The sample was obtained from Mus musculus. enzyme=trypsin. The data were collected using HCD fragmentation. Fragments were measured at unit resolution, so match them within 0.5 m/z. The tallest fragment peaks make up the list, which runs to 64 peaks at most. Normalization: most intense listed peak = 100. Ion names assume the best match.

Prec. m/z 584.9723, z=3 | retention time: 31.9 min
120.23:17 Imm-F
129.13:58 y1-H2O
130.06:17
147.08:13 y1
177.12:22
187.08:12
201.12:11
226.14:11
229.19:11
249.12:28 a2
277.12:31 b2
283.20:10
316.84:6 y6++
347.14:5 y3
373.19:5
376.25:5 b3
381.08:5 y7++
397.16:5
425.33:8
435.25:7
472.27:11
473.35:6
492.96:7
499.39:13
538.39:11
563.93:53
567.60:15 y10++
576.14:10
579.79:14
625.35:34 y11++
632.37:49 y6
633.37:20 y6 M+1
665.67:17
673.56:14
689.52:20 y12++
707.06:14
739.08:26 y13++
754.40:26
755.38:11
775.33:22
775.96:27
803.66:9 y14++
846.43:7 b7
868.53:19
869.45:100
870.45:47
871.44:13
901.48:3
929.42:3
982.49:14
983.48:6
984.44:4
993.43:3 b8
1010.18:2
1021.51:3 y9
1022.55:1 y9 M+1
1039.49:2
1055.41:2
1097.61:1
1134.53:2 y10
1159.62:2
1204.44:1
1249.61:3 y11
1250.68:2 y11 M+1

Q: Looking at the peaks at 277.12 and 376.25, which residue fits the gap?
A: gap=99.13; residue=valine (V); residue mass=99.07

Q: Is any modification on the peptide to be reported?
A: Yes, it bears oxidation on M8.

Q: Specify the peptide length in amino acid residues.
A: It has 15 residues.

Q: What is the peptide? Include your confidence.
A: FEVKDLNM(ox)KPGMSLK - 99%